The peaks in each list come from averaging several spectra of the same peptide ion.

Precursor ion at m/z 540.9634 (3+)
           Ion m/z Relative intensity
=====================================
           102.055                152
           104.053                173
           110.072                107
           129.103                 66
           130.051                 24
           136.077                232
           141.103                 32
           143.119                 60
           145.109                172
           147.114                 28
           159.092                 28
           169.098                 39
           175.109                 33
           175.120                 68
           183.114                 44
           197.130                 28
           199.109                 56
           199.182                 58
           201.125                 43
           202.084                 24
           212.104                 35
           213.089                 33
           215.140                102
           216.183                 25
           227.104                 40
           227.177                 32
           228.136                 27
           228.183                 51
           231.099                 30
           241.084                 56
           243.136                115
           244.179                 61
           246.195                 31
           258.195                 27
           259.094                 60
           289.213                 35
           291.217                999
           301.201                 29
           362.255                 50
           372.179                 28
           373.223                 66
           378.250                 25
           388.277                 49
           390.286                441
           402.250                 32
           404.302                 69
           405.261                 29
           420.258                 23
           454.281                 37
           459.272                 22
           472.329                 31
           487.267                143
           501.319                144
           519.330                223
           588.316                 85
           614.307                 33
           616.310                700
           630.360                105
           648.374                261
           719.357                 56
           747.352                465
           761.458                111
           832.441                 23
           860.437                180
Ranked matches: {"(+144.10)-VENEMLLEEVK(+144.10)": 0.99}
Modified residues: an iTRAQ 4-plex tag on the N-terminus and an iTRAQ 4-plex tag on K11; Formula: C65[13C]6H121N15[15N]2O23S; Explained intensity: 76%; Order not fixed by the main ion series: none
Fragment assignments:
102.055,imm. E
104.053,imm. M
145.109,cleaved tag
199.182,int. LL-28
215.140,int. LE-28
216.183,a1
227.177,int. LL
231.099,int. EE-28
241.084,int. EE-18
243.136,int. LE
244.179,b1
259.094,int. EE
291.217,y1
372.179,int. LEE
373.223,b2
390.286,y2
459.272,a3
487.267,b3
501.319,y3-18
519.330,y3
588.316,a4
616.310,b4
630.360,y4-18
648.374,y4
719.357,a5
747.352,b5
761.458,y5
832.441,a6
860.437,b6

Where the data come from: Sample species: Plasmodium falciparum. The technique used to fragment the peptides was HCD.